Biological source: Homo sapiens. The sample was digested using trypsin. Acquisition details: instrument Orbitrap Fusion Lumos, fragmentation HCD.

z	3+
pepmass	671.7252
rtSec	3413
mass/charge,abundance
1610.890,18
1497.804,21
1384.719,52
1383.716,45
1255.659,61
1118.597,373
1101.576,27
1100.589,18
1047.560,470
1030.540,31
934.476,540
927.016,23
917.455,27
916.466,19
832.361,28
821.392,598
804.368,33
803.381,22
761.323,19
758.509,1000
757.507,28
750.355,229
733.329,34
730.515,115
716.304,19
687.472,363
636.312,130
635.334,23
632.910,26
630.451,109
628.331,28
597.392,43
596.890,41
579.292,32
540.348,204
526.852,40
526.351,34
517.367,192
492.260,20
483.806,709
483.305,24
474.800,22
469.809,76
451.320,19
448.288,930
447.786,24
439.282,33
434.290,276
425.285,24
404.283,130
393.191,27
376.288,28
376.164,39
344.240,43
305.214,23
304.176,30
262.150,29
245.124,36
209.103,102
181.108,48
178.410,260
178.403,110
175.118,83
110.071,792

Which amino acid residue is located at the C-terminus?
Arginine (R)

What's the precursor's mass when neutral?
2012.154 Da, from (m/z − 1.00728) × 3.

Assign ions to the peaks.
175.118 -> y1, 262.150 -> y2, 393.191 -> y3, 492.260 -> y4, 579.292 -> y5, 636.312 -> y6, 750.355 -> y7, 821.392 -> y8, 934.476 -> y9, 1047.560 -> y10, 1118.597 -> y11, 1255.659 -> y12, 628.331 -> y12++, 1383.716 -> y14, 404.283 -> b1, 517.367 -> b2, 630.451 -> b3, 687.472 -> b4, 758.509 -> b5, 448.288 -> b6++, 483.806 -> b7++, 540.348 -> b8++, 596.890 -> b9++, 245.124 -> y2-NH3, 376.164 -> y3-NH3, 733.329 -> y7-NH3, 803.381 -> y8-H2O, 804.368 -> y8-NH3, 916.466 -> y9-H2O, 917.455 -> y9-NH3, 1030.540 -> y10-NH3, 1100.589 -> y11-H2O, 1101.576 -> y11-NH3, 439.282 -> b6-H2O++, 474.800 -> b7-H2O++, 376.288 -> a1, 730.515 -> a5, 181.108 -> AH-CO internal, 209.103 -> AH internal, 110.071 -> H immonium, 305.214 -> tag ion, 597.392 -> b9++ M+1, 1384.719 -> y14 M+1

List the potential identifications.
(+304.21)-VLLGAHALLANGSVMSR (prob. 0.99)